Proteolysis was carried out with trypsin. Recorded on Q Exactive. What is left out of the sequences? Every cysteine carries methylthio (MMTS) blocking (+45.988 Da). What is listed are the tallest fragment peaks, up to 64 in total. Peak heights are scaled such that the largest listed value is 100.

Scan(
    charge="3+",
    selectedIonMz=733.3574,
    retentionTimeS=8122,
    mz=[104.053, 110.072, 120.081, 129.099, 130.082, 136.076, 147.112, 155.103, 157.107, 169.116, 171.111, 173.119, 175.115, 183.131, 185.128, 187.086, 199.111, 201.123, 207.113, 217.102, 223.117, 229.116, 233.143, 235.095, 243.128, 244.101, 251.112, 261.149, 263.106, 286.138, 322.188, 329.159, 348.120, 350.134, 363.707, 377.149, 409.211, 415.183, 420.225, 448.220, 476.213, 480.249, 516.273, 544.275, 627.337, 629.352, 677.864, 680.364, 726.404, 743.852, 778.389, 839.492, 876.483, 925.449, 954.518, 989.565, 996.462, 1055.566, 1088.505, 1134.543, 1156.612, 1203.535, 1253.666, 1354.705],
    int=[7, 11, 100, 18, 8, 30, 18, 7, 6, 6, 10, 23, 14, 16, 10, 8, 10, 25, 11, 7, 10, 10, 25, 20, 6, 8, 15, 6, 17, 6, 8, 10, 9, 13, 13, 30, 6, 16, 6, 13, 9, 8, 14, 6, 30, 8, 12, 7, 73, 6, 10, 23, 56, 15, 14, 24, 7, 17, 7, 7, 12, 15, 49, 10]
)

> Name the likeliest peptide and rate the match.
- LSFDSYMTPTTDLPLGHFR (near certain, 99%)

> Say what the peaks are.
322.188,y2
516.273,y4
629.352,y5
726.404,y6
363.707,y6 2+
839.492,y7
954.518,y8
1055.566,y9
1156.612,y10
1253.666,y11
627.337,y11 2+
1354.705,y12
677.864,y12 2+
201.123,b2
157.107,y1-H2O
350.134,SFD internal
415.183,PTTD internal
104.053,immonium M
110.072,immonium H
120.081,immonium F
136.076,immonium Y

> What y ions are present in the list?
y2, y4, y5, y6, y7, y8, y9, y10, y11 and y12.